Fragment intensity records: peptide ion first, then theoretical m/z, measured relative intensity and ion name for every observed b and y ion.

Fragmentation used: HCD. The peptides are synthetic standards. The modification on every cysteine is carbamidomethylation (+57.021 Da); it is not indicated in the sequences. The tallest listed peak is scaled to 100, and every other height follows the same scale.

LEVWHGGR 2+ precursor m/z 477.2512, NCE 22
175.119 Th, 6 "y1"; 213.614 Th, 4 "y4++"; 232.140 Th, 2 "y2";
243.134 Th, 85 "b2"; 289.162 Th, 29 "y3"; 306.654 Th, 17 "y5++";
342.202 Th, 29 "b3"; 356.188 Th, 100 "y6++"; 420.709 Th, 32 "y7++";
426.221 Th, 56 "y4"; 528.282 Th, 7 "b4"; 612.300 Th, 68 "y5";
665.341 Th, 12 "b5"; 711.369 Th, 59 "y6"; 722.362 Th, 1 "b6";
840.411 Th, 8 "y7"

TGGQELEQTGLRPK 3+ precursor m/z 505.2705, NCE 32
147.113 Th, 4 "y1"; 159.076 Th, 46 "b2"; 216.098 Th, 15 "b3";
244.166 Th, 22 "y2"; 285.690 Th, 6 "y5++"; 336.214 Th, 12 "y6++";
344.156 Th, 15 "b4"; 400.267 Th, 18 "y3"; 464.764 Th, 13 "y8++";
473.199 Th, 24 "b5"; 513.351 Th, 14 "y4"; 521.306 Th, 26 "y9++";
570.372 Th, 84 "y5"; 585.828 Th, 38 "y10++"; 649.857 Th, 13 "y11++";
671.420 Th, 92 "y6"; 678.367 Th, 65 "y12++"; 684.349 Th, 1 "b13++";
706.878 Th, 100 "y13++"; 715.326 Th, 9 "b7"; 799.478 Th, 50 "y7";
843.384 Th, 4 "b8"; 928.521 Th, 39 "y8"; 1041.605 Th, 17 "y9";
1170.648 Th, 13 "y10"

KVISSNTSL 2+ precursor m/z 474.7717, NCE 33
132.102 Th, 100 "y1"; 219.134 Th, 94 "y2"; 228.171 Th, 14 "b2";
320.182 Th, 7 "y3"; 341.255 Th, 58 "b3"; 365.708 Th, 7 "b7++";
428.287 Th, 16 "b4"; 515.319 Th, 25 "b5"; 629.362 Th, 49 "b6";
721.373 Th, 4 "y7"; 730.409 Th, 48 "b7"; 817.441 Th, 25 "b8"